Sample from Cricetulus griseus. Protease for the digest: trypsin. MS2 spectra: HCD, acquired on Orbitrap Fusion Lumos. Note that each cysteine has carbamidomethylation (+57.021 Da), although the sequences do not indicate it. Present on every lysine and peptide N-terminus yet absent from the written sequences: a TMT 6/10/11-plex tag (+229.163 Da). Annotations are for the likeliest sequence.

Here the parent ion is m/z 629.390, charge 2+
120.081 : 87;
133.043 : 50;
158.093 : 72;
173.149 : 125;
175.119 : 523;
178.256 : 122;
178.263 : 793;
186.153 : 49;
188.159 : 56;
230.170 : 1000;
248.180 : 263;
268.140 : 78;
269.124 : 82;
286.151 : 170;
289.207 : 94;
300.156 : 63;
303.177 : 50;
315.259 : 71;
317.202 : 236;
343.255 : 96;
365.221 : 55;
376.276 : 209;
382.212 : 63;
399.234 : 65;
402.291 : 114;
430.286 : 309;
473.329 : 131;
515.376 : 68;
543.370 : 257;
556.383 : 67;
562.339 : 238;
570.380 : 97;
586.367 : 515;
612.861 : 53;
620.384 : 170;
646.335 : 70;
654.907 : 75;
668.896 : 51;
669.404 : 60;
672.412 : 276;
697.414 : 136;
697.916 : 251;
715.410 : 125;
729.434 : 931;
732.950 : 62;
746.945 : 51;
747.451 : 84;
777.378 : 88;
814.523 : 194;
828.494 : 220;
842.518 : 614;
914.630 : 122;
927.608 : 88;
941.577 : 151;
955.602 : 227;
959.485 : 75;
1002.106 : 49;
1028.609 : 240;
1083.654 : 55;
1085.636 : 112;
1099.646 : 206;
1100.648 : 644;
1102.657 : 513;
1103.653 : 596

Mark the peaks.
175.119	y1
303.177	y2
586.367	y5
715.410	y6
828.494	y7
941.577	y8
317.202	b1
430.286	b2
543.370	b3
672.412	b4
729.434	b5
842.518	b6
955.602	b7
1083.654	b8
158.093	y1-NH3
286.151	y2-NH3
399.234	y3-NH3
289.207	a1
402.291	a2
515.376	a3
814.523	a6
927.608	a7
620.384	precursor-H2O++
300.156	internal LEG
230.170	intact tag

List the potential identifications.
{"SLLEGLLQR": "99%"}